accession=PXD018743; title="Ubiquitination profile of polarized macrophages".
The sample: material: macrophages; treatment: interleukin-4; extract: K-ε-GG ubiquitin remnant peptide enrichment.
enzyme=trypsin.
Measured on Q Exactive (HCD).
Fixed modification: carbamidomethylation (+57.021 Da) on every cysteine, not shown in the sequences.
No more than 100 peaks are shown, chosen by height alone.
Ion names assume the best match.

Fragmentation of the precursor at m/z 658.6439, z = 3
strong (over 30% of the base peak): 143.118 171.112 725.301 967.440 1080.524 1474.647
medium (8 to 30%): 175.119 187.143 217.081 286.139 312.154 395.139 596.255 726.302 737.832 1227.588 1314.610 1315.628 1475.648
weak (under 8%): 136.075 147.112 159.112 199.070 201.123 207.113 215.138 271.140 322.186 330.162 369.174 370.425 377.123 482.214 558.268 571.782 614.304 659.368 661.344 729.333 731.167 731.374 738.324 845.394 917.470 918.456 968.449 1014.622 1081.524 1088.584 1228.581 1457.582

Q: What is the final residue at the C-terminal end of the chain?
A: Arginine, R.

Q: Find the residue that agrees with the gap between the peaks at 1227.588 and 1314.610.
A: The gap is 87.022, which matches serine (S), residue mass 87.032.

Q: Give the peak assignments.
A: a2 at 143.12; b2 at 171.11; y1 at 175.12; int(TI-CO) at 187.14; int(DT-H2O) at 199.07; int(TI) at 215.14; int(DT) at 217.08; b3 at 286.14; int(DTI-H2O) at 312.15; y2 at 322.19; int(DTI) at 330.16; b4-H2O at 369.17; int(CSF) at 395.14; y3 at 482.21; y4 at 596.26; y8^2+ at 614.30; y5 at 725.30; y5 M+1 at 726.30; b7-H2O at 729.33; y10^2+ at 737.83; y6 at 967.44; y6 M+1 at 968.45; y7 at 1080.52; y7 M+1 at 1081.52; y8 at 1227.59; y8 M+1 at 1228.58; y9 at 1314.61; y10 at 1474.65; y10 M+1 at 1475.65

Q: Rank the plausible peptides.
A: AVDTICSFLK(gg)ENCFR, 0.99

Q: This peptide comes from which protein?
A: 2'-5'-oligoadenylate synthase 3 (Oas3, Q8VI93), residues 827 to 841.

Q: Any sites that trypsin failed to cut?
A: No site was missed.

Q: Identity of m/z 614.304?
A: mz=614.304; ion=y8^2+; description=the last 8 residues (FLKENCFR), charge 2+

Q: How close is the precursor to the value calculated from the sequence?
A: m/z (calc) = 658.6451; error = -1.8 ppm.